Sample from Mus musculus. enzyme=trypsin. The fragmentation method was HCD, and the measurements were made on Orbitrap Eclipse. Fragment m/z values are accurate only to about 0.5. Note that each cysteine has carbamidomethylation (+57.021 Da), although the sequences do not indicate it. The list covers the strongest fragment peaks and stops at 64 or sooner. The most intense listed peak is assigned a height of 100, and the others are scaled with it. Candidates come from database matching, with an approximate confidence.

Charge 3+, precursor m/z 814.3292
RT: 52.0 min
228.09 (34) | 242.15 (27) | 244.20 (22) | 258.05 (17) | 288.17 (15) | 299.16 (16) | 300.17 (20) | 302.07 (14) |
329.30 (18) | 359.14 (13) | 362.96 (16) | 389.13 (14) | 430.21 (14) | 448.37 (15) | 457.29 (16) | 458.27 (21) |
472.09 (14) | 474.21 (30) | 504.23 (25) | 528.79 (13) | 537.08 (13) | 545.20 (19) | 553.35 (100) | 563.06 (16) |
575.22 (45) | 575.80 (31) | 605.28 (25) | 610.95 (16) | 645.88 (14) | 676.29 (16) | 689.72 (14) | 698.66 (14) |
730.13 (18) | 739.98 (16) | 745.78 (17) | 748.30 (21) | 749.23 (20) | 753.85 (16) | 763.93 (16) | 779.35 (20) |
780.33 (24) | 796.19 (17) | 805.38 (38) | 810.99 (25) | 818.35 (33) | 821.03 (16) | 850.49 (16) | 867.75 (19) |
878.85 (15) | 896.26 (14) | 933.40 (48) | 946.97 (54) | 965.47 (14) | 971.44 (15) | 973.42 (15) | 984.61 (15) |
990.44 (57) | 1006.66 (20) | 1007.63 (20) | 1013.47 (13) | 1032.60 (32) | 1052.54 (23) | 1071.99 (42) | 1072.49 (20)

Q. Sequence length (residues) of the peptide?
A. 23 amino acid residues.

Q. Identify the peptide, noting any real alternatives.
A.
#1 DDGEDSEMQVDAPSDSSAMAQQK (99%)

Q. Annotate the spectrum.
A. 474.21 = y4, 605.28 = y5, 676.29 = y6, 850.49 = y8, 965.47 = y9, 1052.54 = y10, 575.22 = y11++, 610.95 = y12++, 288.17 = b3, 748.30 = b7, 984.61 = b19++, 457.29 = y4-NH3

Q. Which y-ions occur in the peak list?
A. y4, y5, y6, y8, y9, y10, y11 and y12.

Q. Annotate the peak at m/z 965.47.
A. m/z 965.47 = y9; the last 9 residues (DSSAMAQQK), charge 1+.